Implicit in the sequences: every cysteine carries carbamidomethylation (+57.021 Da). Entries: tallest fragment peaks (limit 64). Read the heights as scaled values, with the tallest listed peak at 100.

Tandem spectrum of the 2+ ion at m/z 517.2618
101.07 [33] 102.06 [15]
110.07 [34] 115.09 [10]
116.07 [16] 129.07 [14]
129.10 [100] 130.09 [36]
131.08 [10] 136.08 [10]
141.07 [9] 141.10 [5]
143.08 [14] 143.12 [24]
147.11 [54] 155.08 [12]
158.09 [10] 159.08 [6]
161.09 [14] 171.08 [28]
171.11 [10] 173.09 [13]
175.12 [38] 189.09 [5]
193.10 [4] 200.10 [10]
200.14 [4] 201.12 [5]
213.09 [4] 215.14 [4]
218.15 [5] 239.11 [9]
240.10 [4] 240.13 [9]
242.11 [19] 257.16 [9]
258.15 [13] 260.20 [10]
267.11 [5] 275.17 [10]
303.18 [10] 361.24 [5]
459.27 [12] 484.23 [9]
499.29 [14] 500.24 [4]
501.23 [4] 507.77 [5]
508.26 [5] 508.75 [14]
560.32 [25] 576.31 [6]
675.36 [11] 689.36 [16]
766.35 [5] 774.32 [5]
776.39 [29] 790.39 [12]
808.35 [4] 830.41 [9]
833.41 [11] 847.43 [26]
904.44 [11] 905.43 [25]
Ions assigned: 147.11 is y1; 260.20 is y2; 361.24 is y3; 675.36 is y6; 790.39 is y7; 905.43 is y8; 774.32 is b7; 129.10 is y1-H2O; 130.09 is y1-NH3; 508.26 is parent-H2O(2+); 508.75 is parent-NH3(2+); 102.06 is imm E
Matches: {"KDDNAETLK": 0.99}
Mods: none | Calculated monoisotopic mass: 1032.5088 Da | Error: +0.3 ppm | Intensity explained: 32% | Taxon: Chlorella vulgaris | Precursor neutral mass: 1032.509 Da

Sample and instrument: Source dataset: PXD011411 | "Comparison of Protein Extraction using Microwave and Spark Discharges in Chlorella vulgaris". Source species: Chlorella vulgaris. Sample conditions: material: whole cells; treatment: spark discharge; extract: pellet; time: directly processed. Protein digestion was performed with trypsin. Instrument and fragmentation method: Q Exactive, HCD.